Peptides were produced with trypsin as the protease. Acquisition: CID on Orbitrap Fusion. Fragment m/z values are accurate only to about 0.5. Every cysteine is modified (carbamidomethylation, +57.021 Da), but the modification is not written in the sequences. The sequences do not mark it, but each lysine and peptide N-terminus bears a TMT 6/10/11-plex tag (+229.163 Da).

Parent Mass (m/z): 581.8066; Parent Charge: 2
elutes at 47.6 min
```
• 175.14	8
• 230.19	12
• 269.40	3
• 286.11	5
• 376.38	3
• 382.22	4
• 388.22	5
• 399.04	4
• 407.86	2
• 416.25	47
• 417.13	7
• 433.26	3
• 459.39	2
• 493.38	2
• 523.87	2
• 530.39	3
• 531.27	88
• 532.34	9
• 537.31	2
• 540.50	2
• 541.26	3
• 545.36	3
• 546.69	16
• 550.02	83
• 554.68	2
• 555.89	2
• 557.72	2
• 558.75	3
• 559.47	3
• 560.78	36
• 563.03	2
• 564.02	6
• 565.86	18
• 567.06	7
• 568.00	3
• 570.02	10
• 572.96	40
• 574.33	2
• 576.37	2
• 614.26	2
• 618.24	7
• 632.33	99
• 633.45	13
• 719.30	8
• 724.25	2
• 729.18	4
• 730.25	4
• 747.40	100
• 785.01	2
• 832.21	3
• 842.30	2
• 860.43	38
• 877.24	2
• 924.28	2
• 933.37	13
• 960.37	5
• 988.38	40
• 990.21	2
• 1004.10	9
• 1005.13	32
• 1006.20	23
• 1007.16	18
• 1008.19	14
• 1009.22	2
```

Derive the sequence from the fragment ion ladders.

Precursor m/z 581.8066 at 2+ works out to 1161.599 Da neutral mass.

For the y series, read from the C-terminus and start from water plus a proton (19.018):
y1 175.14: +156.12 = R
y? 545.36: +370.22 = a stretch that the mass alone does not identify
y? 632.33: +86.97 = S
y? 747.40: +115.07 = D
Last y ion to MH+: 415.21 = W with the terminal +229.16

The b series goes from the N-terminus, and its starting value is a proton (1.007):
b2 531.27: +530.26 = a gap that fits D + W, after taking off the terminal +229.16 (order open)
b3 618.24: +86.97 = S
b5 860.43: +242.19 = a gap that fits E + L/I, or N + Q (order open)
b6 988.38: +127.95 = Q
From the final b ion to the full peptide (MH+, water subtracted): 156.22 = R

Combined: WDS{242.19}QR. These steps give only the mass of each gap.

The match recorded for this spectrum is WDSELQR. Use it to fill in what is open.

- EL: calculated 242.127, observed 242.19
Peptide mass: 1161.598 Da (calculated).

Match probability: 99%
Labelled peaks: y1 at 175.14; y4 at 545.36; y5 at 632.33; y6 at 747.40; b2 at 531.27; b3 at 618.24; b5 at 860.43; b6 at 988.38; y2-NH3 at 286.11; y5-H2O at 614.26; a1 at 388.22; a4 at 719.30; y3 or b1 at 416.25; precursor-H2O^2 at 572.96; b2+i at 532.34; y5+i at 633.45